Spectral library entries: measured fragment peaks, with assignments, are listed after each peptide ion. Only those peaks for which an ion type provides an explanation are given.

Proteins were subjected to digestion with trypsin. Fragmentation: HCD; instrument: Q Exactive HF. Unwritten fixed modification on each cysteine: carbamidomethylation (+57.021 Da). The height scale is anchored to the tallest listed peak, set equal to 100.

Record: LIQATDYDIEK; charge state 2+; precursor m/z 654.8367
129.102;71%(y1-H2O) 130.086;28%(y1-NH3)
136.076;100%(imm(Y)) 147.113;54%(y1)
199.181;88%(a2) 227.176;22%(b2)
258.145;14%(y2-H2O) 276.155;15%(y2)
389.239;13%(y3) 504.269;13%(y4)
624.337;27%(b6-H2O) 667.330;23%(y5)
782.357;14%(y6) 883.406;21%(y7)
954.441;30%(y8) 1065.478;25%(y9-NH3)
1082.500;16%(y9)
Certainty: 99%

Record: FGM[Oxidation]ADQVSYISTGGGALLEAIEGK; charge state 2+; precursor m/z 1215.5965
120.081;20%(imm(F)) 129.102;22%(y1-H2O)
130.086;8%(y1-NH3) 136.076;18%(imm(Y))
147.113;13%(y1) 204.134;37%(y2)
205.065;10%(internal GM[Oxidation]) 244.093;8%(internal DQ)
276.102;8%(internal GM[Oxidation]A) 315.167;29%(y3-H2O)
333.177;36%(y3) 334.105;9%(internal M[Oxidation]AD)
352.133;36%(b3) 391.125;11%(internal GM[Oxidation]AD)
423.169;17%(b4) 446.263;26%(y4)
474.198;13%(b5-CH4SO) 517.299;49%(y5)
520.184;12%(b5-H2O) 538.196;31%(b5)
602.256;18%(b6-CH4SO) 646.343;43%(y6)
648.242;16%(b6-H2O) 649.227;14%(b6-NH3)
666.254;26%(b6) 701.326;23%(b7-CH4SO)
737.327;11%(a7) 747.315;11%(b7-H2O)
748.301;13%(b7-NH3) 759.428;34%(y7)
765.323;30%(b7) 834.345;10%(b8-H2O)
852.354;10%(b8) 872.514;20%(y8)
943.554;8%(y9) 997.408;14%(b9-H2O)
1000.576;12%(y10) 1015.417;11%(b9)
1057.592;16%(y11) 1064.509;8%(b10-CH4SO)
1114.610;43%(y12) 1128.504;10%(b10)
1302.689;100%(y14) 1415.777;44%(y15)
1578.838;24%(y16) 1665.879;61%(y17)
1764.948;16%(y18)
Certainty: 99%